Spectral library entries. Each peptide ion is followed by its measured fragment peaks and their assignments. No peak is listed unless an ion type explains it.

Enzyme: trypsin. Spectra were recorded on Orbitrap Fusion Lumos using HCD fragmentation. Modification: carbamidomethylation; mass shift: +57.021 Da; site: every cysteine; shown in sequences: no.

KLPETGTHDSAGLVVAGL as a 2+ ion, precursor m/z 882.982
132.1024: I = 92 "y1"
171.1134: I = 132 "y2-H2O"
189.1240: I = 209 "y2"
199.1448: I = 66 "int VV"
224.1765: I = 55 "b2-H2O"
227.1035: I = 75 "int PE"
242.1872: I = 207 "b2"
260.1615: I = 135 "y3"
270.1822: I = 64 "int GLV"
359.2303: I = 66 "y4"
569.2830: I = 134 "b11^2+"
588.7880: I = 72 "b12-H2O^2+"
597.7935: I = 999 "b12^2+"
640.3382: I = 711 "y14-H2O^2+"
645.3306: I = 78 "b13-H2O^2+"
654.3355: I = 888 "b13^2+"
703.8701: I = 404 "b14^2+"
753.4041: I = 78 "b15^2+"
979.4905: I = 59 "b9"
1137.5585: I = 92 "b11"
1194.5807: I = 121 "b12"
1279.6637: I = 68 "y14-H2O"
1307.6648: I = 182 "b13"
1406.7340: I = 134 "b14"
Confidence: 99%